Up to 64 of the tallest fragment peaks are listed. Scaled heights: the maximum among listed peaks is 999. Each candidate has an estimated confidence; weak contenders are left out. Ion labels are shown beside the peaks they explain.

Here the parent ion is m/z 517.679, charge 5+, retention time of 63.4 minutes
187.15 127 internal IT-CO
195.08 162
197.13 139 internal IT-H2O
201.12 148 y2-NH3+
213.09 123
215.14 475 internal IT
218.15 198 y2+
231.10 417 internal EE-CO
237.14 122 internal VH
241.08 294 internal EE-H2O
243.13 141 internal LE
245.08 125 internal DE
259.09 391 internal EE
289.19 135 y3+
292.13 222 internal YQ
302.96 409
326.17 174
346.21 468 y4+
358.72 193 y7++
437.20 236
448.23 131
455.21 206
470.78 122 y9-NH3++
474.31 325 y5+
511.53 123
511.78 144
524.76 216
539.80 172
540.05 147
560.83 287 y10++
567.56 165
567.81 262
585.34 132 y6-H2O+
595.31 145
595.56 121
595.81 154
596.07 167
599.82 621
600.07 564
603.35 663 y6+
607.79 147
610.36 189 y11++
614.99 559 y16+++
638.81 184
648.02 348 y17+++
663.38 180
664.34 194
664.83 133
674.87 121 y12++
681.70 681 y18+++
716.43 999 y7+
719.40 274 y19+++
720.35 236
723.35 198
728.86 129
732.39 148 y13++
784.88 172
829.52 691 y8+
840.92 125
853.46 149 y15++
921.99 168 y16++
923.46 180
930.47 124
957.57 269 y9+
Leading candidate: GLEEITVHNKDEVYQILEKGAAK (99%)
Molecular formula: C114H186N30O38 | Theoretical neutral mass: 2583.3544 Da | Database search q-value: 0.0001 | Species: Homo sapiens | Precursor neutral mass: 2583.359 Da | Order taken from the database: G1-E4, N9-K10, A22-K23

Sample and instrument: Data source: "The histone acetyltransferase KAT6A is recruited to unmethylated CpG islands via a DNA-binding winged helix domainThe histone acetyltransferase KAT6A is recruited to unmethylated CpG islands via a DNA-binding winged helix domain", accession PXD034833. This one is from Homo sapiens. Conditions of this sample: strain: HEK293; material: cells; extract: FLAG immunoprecipitation. Proteins were proteolysed with trypsin. Instrument: Q Exactive HF (fragmentation by HCD).